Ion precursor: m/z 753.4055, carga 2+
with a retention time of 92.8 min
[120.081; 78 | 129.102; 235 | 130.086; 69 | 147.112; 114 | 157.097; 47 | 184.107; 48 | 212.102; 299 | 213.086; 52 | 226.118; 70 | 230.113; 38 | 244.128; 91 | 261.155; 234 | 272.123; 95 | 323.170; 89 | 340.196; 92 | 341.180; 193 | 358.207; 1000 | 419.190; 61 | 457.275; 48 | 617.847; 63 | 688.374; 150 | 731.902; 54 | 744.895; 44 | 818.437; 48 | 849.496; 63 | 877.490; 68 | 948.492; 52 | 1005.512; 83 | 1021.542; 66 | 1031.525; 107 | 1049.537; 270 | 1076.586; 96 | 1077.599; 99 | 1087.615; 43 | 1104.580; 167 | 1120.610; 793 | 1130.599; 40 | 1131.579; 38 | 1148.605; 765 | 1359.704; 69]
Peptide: [+43.0058]-LDFLRPYTVPNK 0.99
Modified residues: carbamylation on the N-terminus | Formula: C70H108N18O19 | Monoisotopic mass: 1504.8038 Da | Error: -4.9 ppm
Peak assignments: 147.11 y1 +K | 261.16 y2 +N | 358.21 y3 +P | 457.28 y4 +V | 818.44 y7 +PYT | 1087.62 y9 +LR | 617.85 y10(2+) +F | 157.10 b1 +[+43.0058]-L | 272.12 b2 +D | 419.19 b3 +F | 688.37 b5 +LR | 948.49 b7 +PY | 1049.54 b8 +T | 1148.61 b9 +V | 1359.70 b11 +PN | 130.09 y1-17 | 340.20 y3-18 | 341.18 y3-17 | 1031.53 b8-18 | 1130.60 b9-18 | 1131.58 b9-17 | 129.10 a1 | 244.13 a2 | 1021.54 a8 | 1120.61 a9 | 744.90 parent-17(2+) | 184.11 int(PN-28) | 212.10 int(PN) | 120.08 immonium F

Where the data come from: The biological source of the sample is Homo sapiens. Recorded for this sample: run type: fraction series; strain: HEK293; material: cells; dose: 1 mg peptide; fraction: 04. The enzyme used for digestion was trypsin. Fragmentation = HCD.